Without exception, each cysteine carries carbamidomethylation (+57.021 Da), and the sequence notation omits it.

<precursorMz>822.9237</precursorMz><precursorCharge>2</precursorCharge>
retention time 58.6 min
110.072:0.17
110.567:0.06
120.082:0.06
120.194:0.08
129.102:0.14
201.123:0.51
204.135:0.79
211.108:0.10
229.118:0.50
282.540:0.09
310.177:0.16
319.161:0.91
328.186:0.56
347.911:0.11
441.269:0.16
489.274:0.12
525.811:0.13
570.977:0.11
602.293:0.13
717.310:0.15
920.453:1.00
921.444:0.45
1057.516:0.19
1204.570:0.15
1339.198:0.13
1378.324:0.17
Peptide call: EVVLFHPNYNIN(+0.98)GK (very strong, 99%)
Modified residues: deamidation on N12
Precursor mass error: +1.3 ppm
Share of listed intensity explained: 78%
Backbone bonds with an ion: 7 of 13
Measured neutral mass: 1643.833 Da
Residues whose order the peaks leave open: E1-V2, P7-I11, G13-K14
Peak identities: y2 = 204.135, y3 = 319.161, y8 = 920.453, y9 = 1057.516, y10 = 1204.570, b2 = 229.118, b3 = 328.186, b4 = 441.269, y1-H2O = 129.102, b2-H2O = 211.108, b3-H2O = 310.177, a2 = 201.123, int. PNYNI = 602.293, H immonium = 110.072, F immonium = 120.082

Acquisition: The specimen is from Homo sapiens. Ion dissociation was performed by HCD.